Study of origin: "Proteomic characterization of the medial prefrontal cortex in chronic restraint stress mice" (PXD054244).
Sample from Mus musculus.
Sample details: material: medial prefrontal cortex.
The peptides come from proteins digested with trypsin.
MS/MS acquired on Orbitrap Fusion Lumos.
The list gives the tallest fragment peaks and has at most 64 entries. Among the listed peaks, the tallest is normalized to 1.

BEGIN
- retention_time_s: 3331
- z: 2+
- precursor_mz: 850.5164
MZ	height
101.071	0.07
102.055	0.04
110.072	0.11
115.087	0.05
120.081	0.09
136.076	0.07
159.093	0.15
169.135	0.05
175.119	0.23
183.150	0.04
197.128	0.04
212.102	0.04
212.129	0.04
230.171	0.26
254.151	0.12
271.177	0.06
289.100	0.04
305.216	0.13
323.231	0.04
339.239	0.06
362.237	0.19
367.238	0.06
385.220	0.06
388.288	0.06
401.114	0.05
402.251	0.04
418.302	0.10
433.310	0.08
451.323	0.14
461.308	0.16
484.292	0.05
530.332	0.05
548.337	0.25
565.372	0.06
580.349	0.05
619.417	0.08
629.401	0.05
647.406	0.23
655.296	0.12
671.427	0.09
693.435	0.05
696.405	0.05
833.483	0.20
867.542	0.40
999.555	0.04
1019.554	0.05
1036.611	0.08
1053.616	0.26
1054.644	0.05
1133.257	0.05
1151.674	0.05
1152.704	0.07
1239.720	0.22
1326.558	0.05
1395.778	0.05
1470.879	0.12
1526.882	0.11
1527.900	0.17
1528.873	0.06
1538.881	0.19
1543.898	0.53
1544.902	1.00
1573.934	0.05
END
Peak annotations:
175.119 y1
402.251 y4
671.427 y7
867.542 y9
1053.616 y10
1152.704 y11
1239.720 y12
362.237 b1
461.308 b2
548.337 b3
647.406 b4
833.483 b5
271.177 y2-NH3
385.220 y4-NH3
484.292 y5-NH3
1036.611 y10-NH3
530.332 b3-H2O
629.401 b4-H2O
433.310 a2
254.151 PVG internal
159.093 W immonium
305.216 intact tag
Matches:
1. [TMTpro]-GVSVWPVGLVGGLR (confident)
Precursor mass error: +4.5 ppm
Share of listed intensity explained: 42%
Bond coverage: 8 of 13
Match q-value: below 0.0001
Protein: Galactosylgalactosylxylosylprotein 3-beta-glucuronosyltransferase 3 (B3gat3, P58158)
Location: 212-225
Species: Mus musculus